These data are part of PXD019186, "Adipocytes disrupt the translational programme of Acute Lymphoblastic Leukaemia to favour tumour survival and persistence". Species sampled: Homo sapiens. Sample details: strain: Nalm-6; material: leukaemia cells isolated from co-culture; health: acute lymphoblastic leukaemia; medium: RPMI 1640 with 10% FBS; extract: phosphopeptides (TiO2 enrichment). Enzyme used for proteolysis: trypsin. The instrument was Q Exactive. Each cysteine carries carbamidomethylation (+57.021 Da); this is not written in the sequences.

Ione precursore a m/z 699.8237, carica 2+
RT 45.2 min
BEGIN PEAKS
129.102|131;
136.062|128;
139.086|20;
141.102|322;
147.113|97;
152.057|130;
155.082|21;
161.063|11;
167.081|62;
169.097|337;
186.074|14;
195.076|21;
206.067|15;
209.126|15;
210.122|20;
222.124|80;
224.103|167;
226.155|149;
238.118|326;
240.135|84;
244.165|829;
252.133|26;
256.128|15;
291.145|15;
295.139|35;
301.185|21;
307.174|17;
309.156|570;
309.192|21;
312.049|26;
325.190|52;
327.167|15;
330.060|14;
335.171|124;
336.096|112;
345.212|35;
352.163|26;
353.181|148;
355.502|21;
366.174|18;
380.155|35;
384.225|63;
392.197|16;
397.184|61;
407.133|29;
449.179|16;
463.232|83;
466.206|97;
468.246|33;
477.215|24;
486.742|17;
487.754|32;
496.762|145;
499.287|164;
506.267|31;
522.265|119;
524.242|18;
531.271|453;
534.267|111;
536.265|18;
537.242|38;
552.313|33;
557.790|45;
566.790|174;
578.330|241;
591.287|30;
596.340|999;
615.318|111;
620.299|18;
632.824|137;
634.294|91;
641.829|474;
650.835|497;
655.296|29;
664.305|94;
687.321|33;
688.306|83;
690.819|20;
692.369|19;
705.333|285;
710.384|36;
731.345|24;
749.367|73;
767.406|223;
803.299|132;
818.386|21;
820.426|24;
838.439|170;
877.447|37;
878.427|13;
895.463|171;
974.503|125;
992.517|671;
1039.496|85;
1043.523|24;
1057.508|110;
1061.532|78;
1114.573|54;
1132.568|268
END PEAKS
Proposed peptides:
1. APAS(ph)PGAGNPPGTPK | 0.99
Elemental formula: C57H92N17O22P
Intensity explained: 76%
Backbone bonds with an ion: 13 of 14
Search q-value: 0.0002
Measured neutral mass: 1397.633 Da
Annotated peaks: y6 (596.340), y2 (244.165), y11 (992.517), b4-H3PO4 (309.156), prec-H3PO4(2+) (650.835), y12-H3PO4(2+) (531.271), b2 (169.097), internal PGT-H2O (238.118), a2 (141.102), b9-H3PO4 (705.333), y13-H3PO4 (1132.568), y6-H2O (578.330), y8 (767.406), y13-H3PO4(2+) (566.790), y10 (895.463), y9 (838.439), y5 (499.287), y2-H2O (226.155), internal PPGT (353.181), y11(2+) (496.762), y1-H2O (129.102), y11-H2O (974.503), internal PAS(ph) (336.096), y14-H3PO4(2+) (615.318), b7-H3PO4 (534.267), b13-H3PO4 (1057.508), y1 (147.113), y14(2+) (664.305), b3 (240.135), b6-H3PO4 (463.232), b3-H2O (222.124), y12-H3PO4 (1061.532), y4-H2O (384.225), internal PGAGN (397.184), y10-H2O (877.447), y7 (710.384), y3 (345.212), y11-H2O(2+) (487.754), b8-H3PO4 (591.287), y14-H2O(2+) (655.296), b4 (407.133), internal PPG (252.133), y9-H2O (820.426), internal PG (155.082), prec-H2O(2+) (690.819), y7-H2O (692.369), internal GNPP (366.174), internal PGT (256.128)